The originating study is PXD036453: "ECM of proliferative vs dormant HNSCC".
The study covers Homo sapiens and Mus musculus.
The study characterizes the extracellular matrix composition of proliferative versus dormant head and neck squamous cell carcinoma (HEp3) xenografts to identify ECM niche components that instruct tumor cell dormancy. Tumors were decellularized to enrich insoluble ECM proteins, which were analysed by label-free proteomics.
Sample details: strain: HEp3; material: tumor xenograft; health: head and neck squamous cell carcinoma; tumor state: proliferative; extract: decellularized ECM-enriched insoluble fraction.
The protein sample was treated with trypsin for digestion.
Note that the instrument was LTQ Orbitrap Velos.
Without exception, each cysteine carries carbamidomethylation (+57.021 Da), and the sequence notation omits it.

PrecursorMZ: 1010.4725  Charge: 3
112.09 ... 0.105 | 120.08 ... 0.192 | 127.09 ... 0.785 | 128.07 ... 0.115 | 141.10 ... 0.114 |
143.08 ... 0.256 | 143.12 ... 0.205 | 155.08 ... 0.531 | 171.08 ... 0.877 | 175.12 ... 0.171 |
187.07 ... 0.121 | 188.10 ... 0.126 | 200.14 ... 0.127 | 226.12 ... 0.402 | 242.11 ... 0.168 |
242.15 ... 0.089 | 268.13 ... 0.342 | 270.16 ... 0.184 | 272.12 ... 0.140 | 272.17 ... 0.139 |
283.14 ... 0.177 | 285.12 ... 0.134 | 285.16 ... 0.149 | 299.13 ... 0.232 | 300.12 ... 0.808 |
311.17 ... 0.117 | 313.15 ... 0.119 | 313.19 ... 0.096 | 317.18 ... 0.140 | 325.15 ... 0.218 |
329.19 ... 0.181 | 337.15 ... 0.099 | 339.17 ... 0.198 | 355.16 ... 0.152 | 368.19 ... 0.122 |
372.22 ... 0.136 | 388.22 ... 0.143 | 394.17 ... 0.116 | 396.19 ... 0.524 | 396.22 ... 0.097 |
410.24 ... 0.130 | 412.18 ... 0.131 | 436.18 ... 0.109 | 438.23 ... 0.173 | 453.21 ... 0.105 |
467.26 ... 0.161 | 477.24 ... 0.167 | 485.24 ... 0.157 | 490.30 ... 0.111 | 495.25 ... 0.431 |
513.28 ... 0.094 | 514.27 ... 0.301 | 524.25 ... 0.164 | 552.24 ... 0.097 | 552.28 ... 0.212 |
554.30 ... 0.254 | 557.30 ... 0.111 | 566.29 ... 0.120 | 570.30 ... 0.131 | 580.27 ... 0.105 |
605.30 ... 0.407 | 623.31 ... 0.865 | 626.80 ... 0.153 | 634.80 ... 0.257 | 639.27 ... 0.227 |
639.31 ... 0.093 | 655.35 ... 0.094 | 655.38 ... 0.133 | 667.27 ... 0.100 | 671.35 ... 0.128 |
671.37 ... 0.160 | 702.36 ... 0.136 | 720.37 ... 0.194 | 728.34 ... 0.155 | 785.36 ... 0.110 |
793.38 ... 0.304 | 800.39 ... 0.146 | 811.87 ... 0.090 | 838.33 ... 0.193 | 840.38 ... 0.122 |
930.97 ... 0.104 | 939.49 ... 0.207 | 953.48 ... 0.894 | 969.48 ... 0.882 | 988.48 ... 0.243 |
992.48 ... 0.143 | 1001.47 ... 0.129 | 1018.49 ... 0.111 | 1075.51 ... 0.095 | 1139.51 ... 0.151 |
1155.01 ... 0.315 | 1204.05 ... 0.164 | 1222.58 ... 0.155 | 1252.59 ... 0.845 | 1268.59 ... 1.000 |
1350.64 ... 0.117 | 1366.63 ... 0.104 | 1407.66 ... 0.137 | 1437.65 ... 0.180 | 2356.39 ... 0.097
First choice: GPP(ox)GAVGAP(ox)GPQGFQGPAGEP(ox)GEP(ox)GQTGP(ox)AGPR
Match confidence: fair, 65%
Other candidates: something else (speculative, 35%)
Measured neutral mass: 3028.396 Da
Labelled peaks:
175.12  y1 +R
272.17  y2 +P
329.19  y3 +G
513.28  y5 +P(ox)A
570.30  y6 +G
671.35  y7 +T
969.48  y10 +P(ox)GQ
485.24  y10++
1268.59  y13 +P(ox)GE
634.80  y13++
811.87  y17++
840.38  y18++ +G
1204.05  y25++
155.08  b2 +GP
268.13  b3 +P(ox)
325.15  b4 +G
396.19  b5 +A
495.25  b6 +V
552.28  b7 +G
623.31  b8 +A
793.38  b10 +P(ox)G
1018.49  b12 +PQ
1075.51  b13 +G
1222.58  b14 +F
1350.64  b15 +Q
1407.66  b16 +G
477.24  b6-H2O
605.30  b8-H2O
1001.47  b12-NH3
127.09  a2
368.19  a5
467.26  a6
143.08  int. P(ox)G-CO
171.08  int. P(ox)G
187.07  int. GE
226.12  int. PQ
242.11  int. P(ox)GA
272.12  int. TGP(ox)
283.14  int. GPQ
285.16  int. GAVG
299.13  int. P(ox)GQ
300.12  int. GEP(ox)
339.17  int. PP(ox)GA
355.16  int. PAGE
438.23  int. PP(ox)GAV
453.21  int. P(ox)GPQG
112.09  Imm-R-NH3
120.08  Imm-F